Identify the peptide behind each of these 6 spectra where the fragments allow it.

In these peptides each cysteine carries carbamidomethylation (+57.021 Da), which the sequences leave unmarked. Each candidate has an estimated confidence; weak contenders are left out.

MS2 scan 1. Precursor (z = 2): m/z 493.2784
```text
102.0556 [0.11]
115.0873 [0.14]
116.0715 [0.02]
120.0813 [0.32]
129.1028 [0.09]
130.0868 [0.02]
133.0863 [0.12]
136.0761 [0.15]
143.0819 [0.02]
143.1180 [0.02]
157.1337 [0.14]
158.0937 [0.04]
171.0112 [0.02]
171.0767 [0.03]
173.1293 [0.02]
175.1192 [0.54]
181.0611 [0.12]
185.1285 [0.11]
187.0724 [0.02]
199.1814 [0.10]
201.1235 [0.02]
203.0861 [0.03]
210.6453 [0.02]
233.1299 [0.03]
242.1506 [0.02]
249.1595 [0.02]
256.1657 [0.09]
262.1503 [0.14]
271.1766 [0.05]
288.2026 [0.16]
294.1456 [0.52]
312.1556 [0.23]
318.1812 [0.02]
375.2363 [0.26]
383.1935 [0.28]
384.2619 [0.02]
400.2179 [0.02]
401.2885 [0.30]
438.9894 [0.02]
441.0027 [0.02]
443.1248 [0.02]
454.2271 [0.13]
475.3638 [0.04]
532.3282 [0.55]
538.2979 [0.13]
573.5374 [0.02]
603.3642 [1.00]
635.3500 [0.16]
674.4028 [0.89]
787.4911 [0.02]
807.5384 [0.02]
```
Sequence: N[Ammonia-loss]TLAAMLIR, probability 75%
Explained peaks: 115.0873 = internal-AA-CO; 143.0819 = internal-AA; 157.1337 = internal-LA-CO; 158.0937 = y1-NH3; 171.0767 = a2; 175.1192 = y1; 181.0611 = b2-H2O; 185.1285 = internal-LA; 203.0861 = internal-AM; 256.1657 = internal-LAA; 271.1766 = y2-NH3; 288.2026 = y2; 294.1456 = b3-H2O; 312.1556 = b3; 383.1935 = b4; 384.2619 = y3-NH3; 401.2885 = y3; 454.2271 = b5; 532.3282 = y4; 603.3642 = y5; 674.4028 = y6; 787.4911 = y7

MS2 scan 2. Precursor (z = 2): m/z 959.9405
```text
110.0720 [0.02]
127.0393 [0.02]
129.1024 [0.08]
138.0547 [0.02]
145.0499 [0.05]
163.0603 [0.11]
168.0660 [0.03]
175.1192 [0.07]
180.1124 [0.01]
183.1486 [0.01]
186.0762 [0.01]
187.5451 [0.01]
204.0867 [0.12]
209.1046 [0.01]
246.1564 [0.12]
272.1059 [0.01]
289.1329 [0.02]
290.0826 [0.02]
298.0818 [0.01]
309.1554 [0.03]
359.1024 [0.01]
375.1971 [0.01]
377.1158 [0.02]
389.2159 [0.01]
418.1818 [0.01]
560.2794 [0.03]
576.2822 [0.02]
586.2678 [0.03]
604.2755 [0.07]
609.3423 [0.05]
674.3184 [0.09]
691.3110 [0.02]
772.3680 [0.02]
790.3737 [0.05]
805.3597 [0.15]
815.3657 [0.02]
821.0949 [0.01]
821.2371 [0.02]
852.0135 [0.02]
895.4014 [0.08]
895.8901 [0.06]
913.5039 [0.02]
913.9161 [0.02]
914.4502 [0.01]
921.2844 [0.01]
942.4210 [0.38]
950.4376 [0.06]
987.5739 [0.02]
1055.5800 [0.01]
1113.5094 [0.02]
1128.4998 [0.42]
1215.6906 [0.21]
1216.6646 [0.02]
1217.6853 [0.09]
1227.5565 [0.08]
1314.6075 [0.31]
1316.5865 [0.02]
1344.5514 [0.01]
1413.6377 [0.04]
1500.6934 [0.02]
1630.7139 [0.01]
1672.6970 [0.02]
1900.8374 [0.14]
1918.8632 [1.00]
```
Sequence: KCESVSVWHMNANEAR isolated at M+1, probability 99%
Explained peaks: 110.0720 = H immonium; 175.1192 = y1; 246.1564 = y2; 272.1059 = b2-NH3; 289.1329 = b2; 290.0826 = internal-CE; 375.1971 = y3; 418.1818 = b3; 560.2794 = y5; 576.2822 = a5; 586.2678 = b5-H2O; 604.2755 = b5; 674.3184 = y6; 691.3110 = b6; 772.3680 = b7-H2O; 790.3737 = b7; 805.3597 = y7; 815.3657 = y14++; 895.4014 = y15++; 942.4210 = y8; 950.4376 = precursor-H2O++; 1113.5094 = b9; 1128.4998 = y9; 1227.5565 = y10; 1314.6075 = y11; 1500.6934 = y13; 1672.6970 = b14

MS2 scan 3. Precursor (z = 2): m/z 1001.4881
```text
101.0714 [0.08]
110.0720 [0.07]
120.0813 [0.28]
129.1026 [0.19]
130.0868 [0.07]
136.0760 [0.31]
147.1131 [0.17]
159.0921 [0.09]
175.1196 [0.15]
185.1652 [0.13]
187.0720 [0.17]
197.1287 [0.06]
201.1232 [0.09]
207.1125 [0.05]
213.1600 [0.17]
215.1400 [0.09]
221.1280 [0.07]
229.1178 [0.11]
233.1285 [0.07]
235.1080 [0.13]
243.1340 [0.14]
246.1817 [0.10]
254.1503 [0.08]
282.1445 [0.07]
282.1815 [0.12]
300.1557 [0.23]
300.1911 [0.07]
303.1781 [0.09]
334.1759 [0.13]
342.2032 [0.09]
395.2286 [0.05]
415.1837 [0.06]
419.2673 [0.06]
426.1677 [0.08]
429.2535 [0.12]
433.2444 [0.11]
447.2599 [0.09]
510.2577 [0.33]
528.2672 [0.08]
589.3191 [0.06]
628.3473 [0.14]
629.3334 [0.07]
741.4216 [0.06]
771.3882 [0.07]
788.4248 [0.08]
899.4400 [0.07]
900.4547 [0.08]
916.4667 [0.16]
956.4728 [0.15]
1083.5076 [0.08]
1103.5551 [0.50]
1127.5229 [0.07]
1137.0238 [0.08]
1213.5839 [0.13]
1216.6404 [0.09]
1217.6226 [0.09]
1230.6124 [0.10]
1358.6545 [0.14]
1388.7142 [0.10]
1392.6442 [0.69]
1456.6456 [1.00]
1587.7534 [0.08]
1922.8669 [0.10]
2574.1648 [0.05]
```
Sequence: YDFATSVLFTEAELHTR isolated at M+2, probability 70% or VISFVPPDGEFELM[Oxidation]SYR, probability 15%
Another sequence also explains some of the peaks.
Explained peaks (first sequence): 110.0720 = H immonium; 120.0813 = F immonium; 136.0760 = Y immonium; 175.1196 = y1; 282.1815 = internal-SVL-H2O; 300.1911 = internal-SVL; 426.1677 = b3; 447.2599 = internal-SVLF; 956.4728 = y8; 1103.5551 = y9; 1216.6404 = y10; 1456.6456 = b13-H2O; 1587.7534 = b14

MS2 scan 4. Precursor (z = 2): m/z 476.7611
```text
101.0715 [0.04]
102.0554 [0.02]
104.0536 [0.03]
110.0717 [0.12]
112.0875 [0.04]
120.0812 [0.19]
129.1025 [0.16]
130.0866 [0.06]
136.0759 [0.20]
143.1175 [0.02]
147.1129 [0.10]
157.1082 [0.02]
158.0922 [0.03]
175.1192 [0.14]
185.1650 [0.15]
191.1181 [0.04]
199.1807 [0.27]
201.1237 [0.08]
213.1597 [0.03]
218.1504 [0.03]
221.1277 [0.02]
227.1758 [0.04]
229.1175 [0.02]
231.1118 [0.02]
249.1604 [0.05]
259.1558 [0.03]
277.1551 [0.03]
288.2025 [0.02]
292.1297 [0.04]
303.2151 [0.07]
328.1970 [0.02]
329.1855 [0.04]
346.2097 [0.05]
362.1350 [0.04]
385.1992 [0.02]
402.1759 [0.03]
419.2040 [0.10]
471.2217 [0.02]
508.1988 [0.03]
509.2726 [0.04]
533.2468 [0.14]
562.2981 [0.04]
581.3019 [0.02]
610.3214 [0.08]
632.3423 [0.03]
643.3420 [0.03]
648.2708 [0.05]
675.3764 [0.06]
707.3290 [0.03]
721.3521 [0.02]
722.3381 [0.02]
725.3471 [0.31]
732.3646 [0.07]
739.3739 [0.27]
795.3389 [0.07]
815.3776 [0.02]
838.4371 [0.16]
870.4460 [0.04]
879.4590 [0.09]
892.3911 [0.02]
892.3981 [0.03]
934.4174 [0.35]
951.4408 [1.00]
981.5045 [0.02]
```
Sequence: LLDTYQAK isolated at M+1, probability 99%
Explained peaks: 101.0715 = Q immonium; 129.1025 = y1-H2O; 130.0866 = y1-NH3; 136.0759 = Y immonium; 147.1129 = y1; 199.1807 = a2; 201.1237 = y2-NH3; 218.1504 = y2; 227.1758 = b2; 328.1970 = y3-H2O; 329.1855 = y3-NH3; 346.2097 = y3; 509.2726 = y4; 610.3214 = y5; 725.3471 = y6; 838.4371 = y7

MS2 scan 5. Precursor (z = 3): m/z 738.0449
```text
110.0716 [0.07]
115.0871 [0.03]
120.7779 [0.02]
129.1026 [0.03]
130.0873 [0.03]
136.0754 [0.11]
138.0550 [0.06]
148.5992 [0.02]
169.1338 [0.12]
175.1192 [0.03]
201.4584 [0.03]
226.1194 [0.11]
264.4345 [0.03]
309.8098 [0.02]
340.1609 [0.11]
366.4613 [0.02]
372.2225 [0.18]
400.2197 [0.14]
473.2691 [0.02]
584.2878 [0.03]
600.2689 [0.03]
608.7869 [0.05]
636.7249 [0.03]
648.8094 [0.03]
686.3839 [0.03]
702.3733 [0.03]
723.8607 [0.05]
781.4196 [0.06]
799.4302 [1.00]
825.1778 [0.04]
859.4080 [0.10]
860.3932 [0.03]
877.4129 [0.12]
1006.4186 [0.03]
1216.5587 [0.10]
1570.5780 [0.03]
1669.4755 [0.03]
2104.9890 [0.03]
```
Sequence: ENQSAHPLPQNPVPTQTPQK isolated at M+1, probability 90%
Explained peaks: 110.0716 = H immonium; 129.1026 = y1-H2O; 130.0873 = y1-NH3; 226.1194 = internal-PQ; 340.1609 = internal-PQN; 372.2225 = y3; 400.2197 = y7++; 473.2691 = y4; 600.2689 = b11-NH3++; 608.7869 = b11++; 702.3733 = y6; 781.4196 = y7-H2O; 799.4302 = y7; 859.4080 = b8-H2O; 860.3932 = b8-NH3; 877.4129 = b8; 1216.5587 = b11

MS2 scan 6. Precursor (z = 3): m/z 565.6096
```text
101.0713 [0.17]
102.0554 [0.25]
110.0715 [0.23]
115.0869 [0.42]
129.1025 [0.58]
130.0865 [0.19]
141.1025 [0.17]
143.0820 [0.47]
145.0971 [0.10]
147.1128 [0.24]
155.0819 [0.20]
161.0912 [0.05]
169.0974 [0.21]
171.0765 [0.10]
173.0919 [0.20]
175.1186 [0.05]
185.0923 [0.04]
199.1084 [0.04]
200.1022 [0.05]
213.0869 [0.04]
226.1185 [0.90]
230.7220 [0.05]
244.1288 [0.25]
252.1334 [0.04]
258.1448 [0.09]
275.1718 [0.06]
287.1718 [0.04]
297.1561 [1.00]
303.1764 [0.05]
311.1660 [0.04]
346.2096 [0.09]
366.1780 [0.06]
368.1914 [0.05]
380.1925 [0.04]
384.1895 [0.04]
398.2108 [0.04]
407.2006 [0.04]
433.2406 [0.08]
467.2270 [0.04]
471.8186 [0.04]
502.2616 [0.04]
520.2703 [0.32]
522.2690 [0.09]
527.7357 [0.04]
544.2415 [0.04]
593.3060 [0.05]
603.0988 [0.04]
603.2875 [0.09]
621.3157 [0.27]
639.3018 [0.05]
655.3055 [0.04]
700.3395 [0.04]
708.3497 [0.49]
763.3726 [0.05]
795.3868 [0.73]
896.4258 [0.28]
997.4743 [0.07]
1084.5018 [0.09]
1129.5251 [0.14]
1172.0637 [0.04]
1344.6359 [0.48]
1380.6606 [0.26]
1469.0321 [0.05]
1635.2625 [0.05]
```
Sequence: AATAPAGASTTSSTSSAQK, probability 99%
Explained peaks: 101.0713 = Q immonium; 115.0869 = a2; 129.1025 = y1-H2O; 130.0865 = y1-NH3; 141.1025 = internal-AP-CO; 143.0820 = b2; 145.0971 = internal-AT-CO; 147.1128 = y1; 155.0819 = internal-AT-H2O; 169.0974 = internal-AP; 173.0919 = internal-AT; 200.1022 = internal-AQ; 226.1185 = b3-H2O; 244.1288 = b3; 258.1448 = y2-NH3; 275.1718 = y2; 297.1561 = b4-H2O; 311.1660 = y6++; 346.2096 = y3; 384.1895 = internal-PAGAS; 433.2406 = y4; 502.2616 = y5-H2O; 520.2703 = y5; 522.2690 = b7-H2O; 593.3060 = b8-H2O; 621.3157 = y6; 708.3497 = y7; 795.3868 = y8; 896.4258 = y9; 997.4743 = y10; 1084.5018 = y11; 1380.6606 = y15

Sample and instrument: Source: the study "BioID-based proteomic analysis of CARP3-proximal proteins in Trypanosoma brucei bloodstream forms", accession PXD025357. The sample comes from Trypanosoma brucei. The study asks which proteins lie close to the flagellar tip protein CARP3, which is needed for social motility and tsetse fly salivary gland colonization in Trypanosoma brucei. The protease here was trypsin. The spectra were recorded on Q Exactive. Where isotope peaks gave a fragment's charge, it was converted to its singly charged m/z.